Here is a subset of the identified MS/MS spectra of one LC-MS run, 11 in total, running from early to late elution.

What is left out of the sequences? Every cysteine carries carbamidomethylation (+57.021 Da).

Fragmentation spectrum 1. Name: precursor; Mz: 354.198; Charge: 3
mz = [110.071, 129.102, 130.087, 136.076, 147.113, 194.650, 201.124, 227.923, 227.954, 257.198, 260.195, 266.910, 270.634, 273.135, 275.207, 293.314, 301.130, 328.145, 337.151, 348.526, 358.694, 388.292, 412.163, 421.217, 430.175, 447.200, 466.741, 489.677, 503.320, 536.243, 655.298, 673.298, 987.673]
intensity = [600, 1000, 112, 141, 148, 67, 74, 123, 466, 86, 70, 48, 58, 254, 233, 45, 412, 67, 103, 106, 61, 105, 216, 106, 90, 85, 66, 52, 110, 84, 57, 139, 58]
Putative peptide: HYEKDIKK
Posterior probability: 0.99
Chemical formula: C48H77N13O14 | Taxon: Mus musculus | Precursor neutral mass: 1059.572 Da | Stretches of unproven order: H1-Y2
Marked peaks: 129.102 = y1-H2O; 110.071 = imm. H; 301.130 = b2; 273.135 = a2; 275.207 = y2; 412.163 = b3-H2O; 147.113 = y1; 136.076 = imm. Y; 673.298 = b5; 130.087 = y1-NH3; 503.320 = y4; 348.526 = parent-NH3 3+; 388.292 = y3; 337.151 = b5 2+; 430.175 = b3; 257.198 = y2-H2O; 328.145 = b5-H2O 2+; 194.650 = y3 2+; 270.634 = b4-H2O 2+

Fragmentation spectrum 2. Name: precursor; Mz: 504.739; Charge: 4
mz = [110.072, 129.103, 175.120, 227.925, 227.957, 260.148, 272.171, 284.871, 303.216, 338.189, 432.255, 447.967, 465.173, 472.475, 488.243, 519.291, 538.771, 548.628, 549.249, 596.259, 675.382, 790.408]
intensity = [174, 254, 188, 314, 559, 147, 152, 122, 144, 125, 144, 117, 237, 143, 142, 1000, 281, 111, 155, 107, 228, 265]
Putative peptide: ETHDEKEATGQDGVSEKR
Posterior probability: 0.90
Chemical formula: C80H130N26O35 | Taxon: Mus musculus | Precursor neutral mass: 2014.927 Da | Stretches of unproven order: T2-A8, G10-Q11, G13-V14
Marked peaks: 519.291 = y4; 538.771 = y10 2+; 790.408 = y7; 465.173 = b4-H2O; 675.382 = y6; 175.120 = y1; 110.072 = imm. H; 260.148 = y4 2+; 432.255 = y3; 303.216 = y2; 472.475 = y17 4+; 488.243 = y9 2+; 338.189 = y6 2+

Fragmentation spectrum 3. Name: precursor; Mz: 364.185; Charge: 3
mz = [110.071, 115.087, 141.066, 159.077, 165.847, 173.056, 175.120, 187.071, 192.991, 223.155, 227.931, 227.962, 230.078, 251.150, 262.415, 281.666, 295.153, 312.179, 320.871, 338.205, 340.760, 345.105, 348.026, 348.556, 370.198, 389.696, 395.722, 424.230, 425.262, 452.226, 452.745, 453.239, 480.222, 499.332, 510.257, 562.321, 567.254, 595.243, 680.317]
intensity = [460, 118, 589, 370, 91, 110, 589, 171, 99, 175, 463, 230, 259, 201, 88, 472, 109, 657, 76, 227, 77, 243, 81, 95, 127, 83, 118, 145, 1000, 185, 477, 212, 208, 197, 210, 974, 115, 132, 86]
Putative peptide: ADGGDIHIHR
Posterior probability: 0.99
Chemical formula: C45H71N17O15 | Precursor neutral mass: 1089.533 Da | Stretches of unproven order: none
Marked peaks: 425.262 = y3; 562.321 = y4; 312.179 = y2; 175.120 = y1; 452.745 = y8 2+; 281.666 = y4 2+; 110.071 = imm. H; 159.077 = a2; 230.078 = internal-DGG; 345.105 = internal-DGGD; 338.205 = y5 2+; 510.257 = y9 2+; 251.150 = internal-IH; 223.155 = internal-IH-CO; 187.071 = b2; 424.230 = y7 2+; 395.722 = y6 2+; 173.056 = internal-DG; 295.153 = y2-NH3

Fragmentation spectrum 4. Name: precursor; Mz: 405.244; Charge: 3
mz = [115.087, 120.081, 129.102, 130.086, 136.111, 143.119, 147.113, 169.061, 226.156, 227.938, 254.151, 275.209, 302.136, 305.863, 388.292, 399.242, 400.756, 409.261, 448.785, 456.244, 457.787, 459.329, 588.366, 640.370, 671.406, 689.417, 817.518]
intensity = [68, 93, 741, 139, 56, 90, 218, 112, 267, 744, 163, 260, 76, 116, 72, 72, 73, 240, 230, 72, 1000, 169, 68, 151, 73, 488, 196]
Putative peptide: EGIPKTEAIKK
Posterior probability: 0.99
Chemical formula: C54H96N14O17 | Taxon: Mus musculus | Precursor neutral mass: 1212.710 Da | Stretches of unproven order: E1-I3
Marked peaks: 457.787 = y8 2+; 129.102 = y1-H2O; 689.417 = y6; 226.156 = internal-PK; 275.209 = y2; 409.261 = y7 2+; 448.785 = y8-H2O 2+; 147.113 = y1; 817.518 = y7; 459.329 = y4; 254.151 = b5-H2O 2+; 640.370 = internal-PKTEAI; 130.086 = y1-NH3; 169.061 = b2-H2O; 302.136 = internal-TEA; 671.406 = y6-H2O; 388.292 = y3; 399.242 = parent-H2O 3+; 456.244 = internal-PKTE; 588.366 = y5

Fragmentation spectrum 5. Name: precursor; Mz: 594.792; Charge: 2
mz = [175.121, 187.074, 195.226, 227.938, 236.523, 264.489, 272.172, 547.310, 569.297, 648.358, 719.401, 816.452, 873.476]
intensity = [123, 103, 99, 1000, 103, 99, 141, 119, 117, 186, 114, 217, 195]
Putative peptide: EGEGPATAEVTK
Posterior probability: 0.99
Chemical formula: C49H81N13O21 | Precursor neutral mass: 1187.569 Da | Stretches of unproven order: E1-G2, A8-K12
Marked peaks: 816.452 = y8; 873.476 = y9; 648.358 = y6; 547.310 = y5; 569.297 = internal-PATAEV; 719.401 = y7; 187.074 = b2

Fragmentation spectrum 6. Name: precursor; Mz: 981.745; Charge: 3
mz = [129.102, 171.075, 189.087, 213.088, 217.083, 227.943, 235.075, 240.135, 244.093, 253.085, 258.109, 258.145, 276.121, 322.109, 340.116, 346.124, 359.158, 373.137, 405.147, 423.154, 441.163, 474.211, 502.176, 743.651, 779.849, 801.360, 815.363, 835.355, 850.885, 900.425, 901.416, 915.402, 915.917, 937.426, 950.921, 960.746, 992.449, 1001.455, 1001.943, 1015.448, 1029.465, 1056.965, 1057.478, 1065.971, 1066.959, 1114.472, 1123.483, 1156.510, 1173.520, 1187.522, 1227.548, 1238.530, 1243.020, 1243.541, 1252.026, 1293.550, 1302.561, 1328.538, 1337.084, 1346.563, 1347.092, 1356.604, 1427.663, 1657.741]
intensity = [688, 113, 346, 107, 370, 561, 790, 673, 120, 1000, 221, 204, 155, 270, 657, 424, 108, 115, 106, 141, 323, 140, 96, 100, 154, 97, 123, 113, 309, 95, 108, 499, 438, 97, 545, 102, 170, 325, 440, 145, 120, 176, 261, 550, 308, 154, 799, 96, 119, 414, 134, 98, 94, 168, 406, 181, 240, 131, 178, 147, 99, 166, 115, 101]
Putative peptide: SEEKPETVEEEDRAAEATEDQETSM[+15.9949]S
Posterior probability: 0.99
Chemical formula: C115H183N31O57S | Taxon: Mus musculus | Precursor neutral mass: 2942.213 Da | Stretches of unproven order: S1-E2, P5-T7, E10-R13, M25-S26
Marked peaks: 253.085 = y2; 1123.483 = b20 2+; 235.075 = y2-H2O; 240.135 = internal-EK-H2O; 340.116 = y3; 1065.971 = b19 2+; 950.921 = b17 2+; 915.402 = b16 2+; 346.124 = b3; 1187.522 = b21 2+; 1252.026 = b22 2+; 217.083 = b2; 189.087 = a2; 1001.455 = b18 2+; 441.163 = y4; 850.885 = b15 2+; 322.109 = y3-H2O; 1302.561 = b23 2+; 258.109 = internal-QE; 258.145 = internal-EK; 1293.550 = b23-H2O 2+; 1337.084 = b24-H2O 2+; 1056.965 = b19-H2O 2+; 992.449 = b18-H2O 2+; 1243.541 = b22-NH3 2+; 276.121 = y3-CH4SO; 779.849 = b13 2+; 1114.472 = b20-H2O 2+; 423.154 = y4-H2O; 474.211 = b4; 815.363 = b14 2+; 244.093 = internal-DQ; 1029.465 = b9; 373.137 = internal-EDQ; 801.360 = b7; 502.176 = internal-EDQE; 900.425 = b8; 1243.020 = b22-H2O 2+

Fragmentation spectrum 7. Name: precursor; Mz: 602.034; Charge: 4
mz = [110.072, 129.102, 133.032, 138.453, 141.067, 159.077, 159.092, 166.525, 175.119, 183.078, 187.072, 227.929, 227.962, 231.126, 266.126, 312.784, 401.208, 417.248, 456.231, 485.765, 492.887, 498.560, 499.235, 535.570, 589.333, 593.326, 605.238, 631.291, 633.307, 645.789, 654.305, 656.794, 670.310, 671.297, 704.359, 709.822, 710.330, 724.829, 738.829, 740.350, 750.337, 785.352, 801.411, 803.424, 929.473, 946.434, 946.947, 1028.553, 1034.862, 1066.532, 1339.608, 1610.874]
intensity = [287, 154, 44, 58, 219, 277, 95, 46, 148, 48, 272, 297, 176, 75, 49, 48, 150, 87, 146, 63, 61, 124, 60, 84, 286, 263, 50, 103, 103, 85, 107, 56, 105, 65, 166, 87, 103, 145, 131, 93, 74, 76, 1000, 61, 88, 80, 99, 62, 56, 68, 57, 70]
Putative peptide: GEAQKHWNDCLHQPDTALER
Posterior probability: 0.90
Chemical formula: C101H153N33O34S | Taxon: Mus musculus | Precursor neutral mass: 2404.107 Da | Stretches of unproven order: G1-E2, A3-K5, H6-L11, T16-A17, L18-E19
Marked peaks: 801.411 = y7; 110.072 = imm. H; 589.333 = y5; 159.077 = a2; 187.072 = b2; 704.359 = y6; 401.208 = y7 2+; 175.119 = y1; 456.231 = y8-H2O 2+; 738.829 = b12 2+; 631.291 = y15 3+; 633.307 = b6-H2O; 159.092 = imm. W; 740.350 = y18 3+; 929.473 = y8; 417.248 = y3; 535.570 = b13 3+; 946.434 = y15 2+; 1066.532 = y9; 492.887 = b12 3+; 605.238 = b10-NH3 2+; 266.126 = internal-HQ

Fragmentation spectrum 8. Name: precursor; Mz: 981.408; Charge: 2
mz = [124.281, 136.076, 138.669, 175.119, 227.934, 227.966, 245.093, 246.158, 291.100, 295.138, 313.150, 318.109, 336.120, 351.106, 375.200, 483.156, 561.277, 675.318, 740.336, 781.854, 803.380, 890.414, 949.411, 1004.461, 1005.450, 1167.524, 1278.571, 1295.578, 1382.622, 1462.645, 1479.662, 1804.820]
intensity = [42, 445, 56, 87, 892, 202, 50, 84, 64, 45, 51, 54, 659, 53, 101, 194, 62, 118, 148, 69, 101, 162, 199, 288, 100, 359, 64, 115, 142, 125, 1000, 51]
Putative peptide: DGYM[+15.9949]PSQYNSQNWEAR
Posterior probability: 0.99
Chemical formula: C83H116N24O30S | Precursor neutral mass: 1960.801 Da | Stretches of unproven order: D1-Y3
Marked peaks: 1479.662 = y12; 336.120 = b3; 136.076 = imm. Y; 1167.524 = y9; 1004.461 = y8; 949.411 = parent-CH4SO 2+; 483.156 = b4; 890.414 = y7; 740.336 = y12 2+; 1382.622 = y11; 1462.645 = y12-NH3; 675.318 = y5; 1295.578 = y10; 803.380 = y6; 375.200 = y3; 175.119 = y1; 246.158 = y2; 561.277 = y4; 318.109 = b3-H2O; 313.150 = internal-PSQ; 295.138 = internal-PSQ-H2O

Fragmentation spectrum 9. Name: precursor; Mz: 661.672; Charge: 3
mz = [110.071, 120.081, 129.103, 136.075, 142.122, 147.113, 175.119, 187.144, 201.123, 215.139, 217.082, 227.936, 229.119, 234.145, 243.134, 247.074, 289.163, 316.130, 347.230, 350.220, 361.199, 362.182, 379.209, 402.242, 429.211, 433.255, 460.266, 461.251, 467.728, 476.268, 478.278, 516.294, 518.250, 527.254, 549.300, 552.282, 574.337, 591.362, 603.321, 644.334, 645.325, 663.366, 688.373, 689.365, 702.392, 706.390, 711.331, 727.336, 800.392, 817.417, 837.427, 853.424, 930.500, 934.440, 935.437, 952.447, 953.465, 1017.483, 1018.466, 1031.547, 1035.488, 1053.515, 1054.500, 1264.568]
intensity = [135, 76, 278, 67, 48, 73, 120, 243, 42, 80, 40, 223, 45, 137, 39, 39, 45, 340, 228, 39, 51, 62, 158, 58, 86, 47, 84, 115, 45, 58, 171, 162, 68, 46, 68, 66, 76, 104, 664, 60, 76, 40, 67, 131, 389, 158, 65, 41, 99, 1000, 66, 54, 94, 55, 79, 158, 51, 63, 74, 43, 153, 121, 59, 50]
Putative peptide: QIHVIDMDTIDVSNLNR
Posterior probability: 0.99
Chemical formula: C83H139N25O29S | Precursor neutral mass: 1981.994 Da | Stretches of unproven order: Q1-H3
Marked peaks: 817.417 = y7; 603.321 = y5; 702.392 = y6; 187.144 = internal-TI-CO; 478.278 = b4; 516.294 = y4; 706.390 = b6; 952.447 = b8; 379.209 = b3; 1035.488 = b9-H2O; 110.071 = imm. H; 689.365 = b6-NH3; 1053.515 = b9; 175.119 = y1; 461.251 = b4-NH3; 591.362 = b5; 800.392 = y7-NH3; 930.500 = y8; 429.211 = internal-SNLN; 460.266 = b4-H2O; 215.139 = internal-TI; 935.437 = b8-NH3; 574.337 = b5-NH3; 518.250 = b9-H2O 2+; 688.373 = b6-H2O; 837.427 = b7; 362.182 = b3-NH3; 402.242 = y3; 934.440 = b8-H2O; 361.199 = b3-H2O; 527.254 = b9 2+; 289.163 = y2; 467.728 = b8-H2O 2+; 229.119 = internal-ID; 1031.547 = y9; 201.123 = internal-ID-CO; 217.082 = internal-DT; 350.220 = internal-IHV; 247.074 = internal-DM

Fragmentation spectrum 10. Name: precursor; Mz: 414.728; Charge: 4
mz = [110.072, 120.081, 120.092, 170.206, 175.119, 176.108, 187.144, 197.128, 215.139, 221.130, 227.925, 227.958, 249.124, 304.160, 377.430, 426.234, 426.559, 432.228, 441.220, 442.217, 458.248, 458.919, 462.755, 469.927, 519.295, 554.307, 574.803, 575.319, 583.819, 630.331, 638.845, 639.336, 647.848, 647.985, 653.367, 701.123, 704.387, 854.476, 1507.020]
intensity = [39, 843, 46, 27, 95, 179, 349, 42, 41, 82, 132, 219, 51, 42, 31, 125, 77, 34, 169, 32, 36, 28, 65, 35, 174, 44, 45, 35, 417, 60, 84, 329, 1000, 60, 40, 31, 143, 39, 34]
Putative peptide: FTLQELRDVLHER
Posterior probability: 0.99
Chemical formula: C73H118N22O22 | Precursor neutral mass: 1654.883 Da | Stretches of unproven order: F1-T2, R7-D8
Marked peaks: 647.848 = y10 2+; 120.081 = imm. F; 583.819 = y9 2+; 187.144 = internal-TL-CO; 639.336 = y10-NH3 2+; 519.295 = y8 2+; 441.220 = y3; 704.387 = y11 2+; 175.119 = y1; 638.845 = y10-H2O 2+; 221.130 = a2; 462.755 = y7 2+; 249.124 = b2; 574.803 = y9-H2O 2+; 554.307 = y4; 197.128 = internal-TL-H2O; 304.160 = y2; 215.139 = internal-TL; 653.367 = y5; 110.072 = imm. H; 469.927 = y11 3+; 432.228 = y10 3+

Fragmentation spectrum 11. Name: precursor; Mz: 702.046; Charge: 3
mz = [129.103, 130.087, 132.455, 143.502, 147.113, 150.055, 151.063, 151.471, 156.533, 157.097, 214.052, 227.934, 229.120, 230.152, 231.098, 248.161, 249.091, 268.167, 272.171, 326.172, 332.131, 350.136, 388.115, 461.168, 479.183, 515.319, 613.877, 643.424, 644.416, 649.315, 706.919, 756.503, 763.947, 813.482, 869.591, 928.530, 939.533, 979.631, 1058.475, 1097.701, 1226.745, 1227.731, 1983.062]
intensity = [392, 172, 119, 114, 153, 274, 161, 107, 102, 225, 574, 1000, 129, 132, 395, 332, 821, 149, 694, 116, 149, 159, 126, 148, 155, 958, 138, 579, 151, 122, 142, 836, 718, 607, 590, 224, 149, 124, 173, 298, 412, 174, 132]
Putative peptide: TM[+15.9949]TEVGGSVEDLILKGPITK
Posterior probability: 0.99
Chemical formula: C91H158N22O32S | Taxon: Mus musculus | Precursor neutral mass: 2103.116 Da | Stretches of unproven order: T1-M2, S8-V9, D11-L12, G16-I18
Marked peaks: 515.319 = y5; 756.503 = y7; 249.091 = b2; 763.947 = y15 2+; 813.482 = y16 2+; 869.591 = y8; 643.424 = y6; 1226.745 = y11; 231.098 = internal-TE; 129.103 = y1-H2O; 248.161 = y2; 1097.701 = y10; 157.097 = internal-VG; 928.530 = y18 2+; 1058.475 = b11-CH4SO; 130.087 = y1-NH3; 350.136 = b3; 479.183 = b4; 147.113 = y1; 332.131 = b3-H2O; 268.167 = internal-GPI; 461.168 = b4-H2O; 706.919 = y13 2+; 613.877 = y11 2+; 230.152 = y2-H2O; 229.120 = internal-EV

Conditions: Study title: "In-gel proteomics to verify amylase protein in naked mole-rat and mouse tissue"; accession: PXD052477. The study covers Mus musculus and Heterocephalus glaber. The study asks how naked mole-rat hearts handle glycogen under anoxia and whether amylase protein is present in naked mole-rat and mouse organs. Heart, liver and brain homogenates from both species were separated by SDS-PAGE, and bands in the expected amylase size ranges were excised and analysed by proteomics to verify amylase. Sample conditions: extract: in-gel tryptic digest. Cleaved with trypsin. Instrument: Orbitrap Exploris 480; fragmentation: HCD.